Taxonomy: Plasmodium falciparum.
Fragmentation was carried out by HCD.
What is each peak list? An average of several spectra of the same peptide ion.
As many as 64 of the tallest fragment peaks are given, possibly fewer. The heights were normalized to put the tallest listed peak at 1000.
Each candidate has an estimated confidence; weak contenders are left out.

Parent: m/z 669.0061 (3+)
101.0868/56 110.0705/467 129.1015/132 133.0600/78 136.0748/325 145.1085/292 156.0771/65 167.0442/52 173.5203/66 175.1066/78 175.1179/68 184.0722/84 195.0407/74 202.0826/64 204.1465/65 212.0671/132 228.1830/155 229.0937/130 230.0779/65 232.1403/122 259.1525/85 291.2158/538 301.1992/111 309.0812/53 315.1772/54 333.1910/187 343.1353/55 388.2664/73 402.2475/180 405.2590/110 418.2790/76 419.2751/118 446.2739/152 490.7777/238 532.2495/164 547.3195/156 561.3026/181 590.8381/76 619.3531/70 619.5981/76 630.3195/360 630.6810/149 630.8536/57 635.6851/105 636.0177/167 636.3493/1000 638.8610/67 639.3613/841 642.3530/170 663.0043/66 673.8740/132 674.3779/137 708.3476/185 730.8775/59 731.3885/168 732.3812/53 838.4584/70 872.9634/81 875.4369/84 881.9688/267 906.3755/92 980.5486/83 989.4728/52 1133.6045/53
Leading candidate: (itraq4)-STIDS(ph)PSIK(itraq4)C(cam)EQK(itraq4)
ID confidence: 0.99
Alternatives: none in contention
Mods: an iTRAQ 4-plex tag on the N-terminus, phosphorylation on S5, an iTRAQ 4-plex tag on K9, carbamidomethylation on C10 and an iTRAQ 4-plex tag on K13; Bonds covered: 11 of 12; Residues the ladder does not order: C10-E11
Matched peaks:
intact tag	145.1085
a1	204.1465
b1	232.1403
y1	291.2158
b2-H2O	315.1772
b2	333.1910
y2-NH3	402.2475
a3	418.2790
y2	419.2751
b3	446.2739
y5²⁺	490.7777
y6²⁺	547.3195
b4	561.3026
y7²⁺	590.8381
b5-H3PO4	630.3195
y8-NH3²⁺	630.8536
prec-H3PO4³⁺	636.3493
y8²⁺	639.3613
prec-H2O³⁺	663.0043
y9-H3PO4²⁺	673.8740
y9-H3PO4²⁺ iso1	674.3779
y4	708.3476
y10-H3PO4²⁺	731.3885
y12-H3PO4²⁺	838.4584
y5	980.5486